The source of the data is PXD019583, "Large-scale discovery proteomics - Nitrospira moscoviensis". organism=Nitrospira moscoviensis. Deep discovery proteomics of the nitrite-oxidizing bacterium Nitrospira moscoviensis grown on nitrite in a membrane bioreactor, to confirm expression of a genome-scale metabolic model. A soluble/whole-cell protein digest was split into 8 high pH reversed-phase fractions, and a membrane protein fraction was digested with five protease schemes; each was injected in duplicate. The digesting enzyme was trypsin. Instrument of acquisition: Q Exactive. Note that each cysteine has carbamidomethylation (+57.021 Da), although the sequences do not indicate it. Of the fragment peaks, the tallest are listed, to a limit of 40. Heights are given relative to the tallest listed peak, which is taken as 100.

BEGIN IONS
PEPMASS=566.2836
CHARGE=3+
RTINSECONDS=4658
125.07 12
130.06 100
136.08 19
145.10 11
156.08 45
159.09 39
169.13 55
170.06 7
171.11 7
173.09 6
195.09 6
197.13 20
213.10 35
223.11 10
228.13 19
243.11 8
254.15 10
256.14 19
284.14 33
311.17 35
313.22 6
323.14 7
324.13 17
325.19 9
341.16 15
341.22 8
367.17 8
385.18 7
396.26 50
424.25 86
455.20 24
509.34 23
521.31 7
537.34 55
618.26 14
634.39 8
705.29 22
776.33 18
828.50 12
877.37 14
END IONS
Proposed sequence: PVGGLIPWTASYNQGH [very strong, 99%]
Matched intensity: 82%
Cleavages seen: 14 of 15
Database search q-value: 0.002
Protein: Uncharacterized protein (NITMOv2_4475, A0A0K2GIZ3)
Protein positions: 203-218
Neutral mass: 1695.829 Da
Identified fragments: 156.08 [y1+], 213.10 [y2+], 341.16 [y3+], 455.20 [y4+], 618.26 [y5+], 705.29 [y6+], 776.33 [y7+], 877.37 [y8+], 197.13 [b2+], 254.15 [b3+], 311.17 [b4+], 424.25 [b5+], 537.34 [b6+], 634.39 [b7+], 195.09 [y2-H2O+], 323.14 [y3-H2O+], 324.13 [y3-NH3+], 169.13 [a2+], 396.26 [a5+], 509.34 [a6+], 145.10 [int TA-CO], 171.11 [int GL], 173.09 [int TA], 228.13 [int GGL], 243.11 [int NQ], 256.14 [int PW-CO], 284.14 [int PW], 341.22 [int GGLI], 367.17 [int PWT-H2O], 385.18 [int PWT], 136.08 [immonium Y], 159.09 [immonium W]